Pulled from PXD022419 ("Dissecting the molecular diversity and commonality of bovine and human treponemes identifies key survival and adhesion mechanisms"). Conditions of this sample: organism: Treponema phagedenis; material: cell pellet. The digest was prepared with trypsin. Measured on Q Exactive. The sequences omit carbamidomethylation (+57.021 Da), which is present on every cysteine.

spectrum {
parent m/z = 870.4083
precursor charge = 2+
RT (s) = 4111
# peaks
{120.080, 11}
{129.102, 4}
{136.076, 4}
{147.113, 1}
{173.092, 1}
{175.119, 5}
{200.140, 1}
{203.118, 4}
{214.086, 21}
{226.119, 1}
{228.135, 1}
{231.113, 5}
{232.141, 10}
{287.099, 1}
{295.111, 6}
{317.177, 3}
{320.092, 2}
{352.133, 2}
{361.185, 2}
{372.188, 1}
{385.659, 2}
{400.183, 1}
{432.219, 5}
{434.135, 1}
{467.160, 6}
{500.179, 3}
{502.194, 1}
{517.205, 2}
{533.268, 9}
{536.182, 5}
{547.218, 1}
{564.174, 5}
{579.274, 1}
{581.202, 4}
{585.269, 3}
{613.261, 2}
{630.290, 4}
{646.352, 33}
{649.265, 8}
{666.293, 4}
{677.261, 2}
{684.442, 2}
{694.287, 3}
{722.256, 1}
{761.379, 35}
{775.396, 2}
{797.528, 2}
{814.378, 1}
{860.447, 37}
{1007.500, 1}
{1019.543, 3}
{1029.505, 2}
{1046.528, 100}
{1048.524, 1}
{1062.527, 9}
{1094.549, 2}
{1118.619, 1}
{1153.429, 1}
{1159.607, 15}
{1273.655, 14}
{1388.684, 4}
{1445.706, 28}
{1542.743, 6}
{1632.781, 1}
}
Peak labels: y9 at 1046.528; y8 at 860.447; y7 at 761.379; y6 at 646.352; y13 at 1445.706; y10 at 1159.607; y11 at 1273.655; imm(F) at 120.080; y2 at 232.141; y5 at 533.268; b4 at 467.160; b2 at 295.111; b5-NH3 at 564.174; b2-CH4SO at 231.113; y4 at 432.219; y1 at 175.119; y12 at 1388.684; b5 at 581.202; a6 at 666.293; b6-CH4SO at 630.290; b6 at 694.287; b6-NH3 at 677.261; b3 at 352.133; b5-CH4SO at 517.205; y9-NH3 at 1029.505; y3 at 361.185; internal M(ox)GD at 320.092; internal M(ox)GDN at 434.135; internal NI at 228.135; internal GDN at 287.099; internal GDNI at 400.183; internal NI-CO at 200.140; internal TA at 173.092; y7-H2O^2+ at 372.188
Top hit: FM(ox)GDNIWVDLTAEGR
P(correct): 99%
Modifications: oxidation on M2 | Molecular formula: C76H114N20O25S | Calculated monoisotopic mass: 1738.7985 Da | Mass error: +2.1 ppm | Cleavages seen: 13 of 14 | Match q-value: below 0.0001 | Protein match: Lipoprotein (FUT82_13940, A0A0B7GWM5) | Location: 74-88 | Neutral mass: 1738.802 Da | Order not fixed by the main ion series: F1-M2